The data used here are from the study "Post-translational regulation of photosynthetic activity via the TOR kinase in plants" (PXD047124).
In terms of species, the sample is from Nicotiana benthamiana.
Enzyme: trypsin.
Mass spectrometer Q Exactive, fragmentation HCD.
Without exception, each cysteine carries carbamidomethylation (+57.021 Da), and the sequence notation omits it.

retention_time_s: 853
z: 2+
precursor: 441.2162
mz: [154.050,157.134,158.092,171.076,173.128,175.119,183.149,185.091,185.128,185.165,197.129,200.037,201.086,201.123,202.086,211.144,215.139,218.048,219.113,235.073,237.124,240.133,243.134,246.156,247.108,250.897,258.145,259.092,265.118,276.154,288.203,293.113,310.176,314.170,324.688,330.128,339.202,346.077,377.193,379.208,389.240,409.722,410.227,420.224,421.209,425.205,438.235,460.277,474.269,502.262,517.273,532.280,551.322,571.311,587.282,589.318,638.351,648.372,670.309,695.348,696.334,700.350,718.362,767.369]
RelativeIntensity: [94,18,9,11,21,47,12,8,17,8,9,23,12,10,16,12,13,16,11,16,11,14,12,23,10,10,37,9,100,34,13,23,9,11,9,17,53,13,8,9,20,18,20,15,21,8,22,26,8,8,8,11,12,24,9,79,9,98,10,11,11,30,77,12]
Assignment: YEEALEK (prob. 99%)
Molecular formula: C39H60N8O15
Mass error: +0.0 ppm
Explained intensity: 35%
Observed mass: 880.418 Da
Peaks accounted for: 276.15 y2, 389.24 y3, 460.28 y4, 589.32 y5, 718.36 y6, 293.11 b2, 258.15 y2-H2O, 571.31 y5-H2O, 700.35 y6-H2O, 265.12 a2, 314.17 internal EAL, 330.13 internal EEA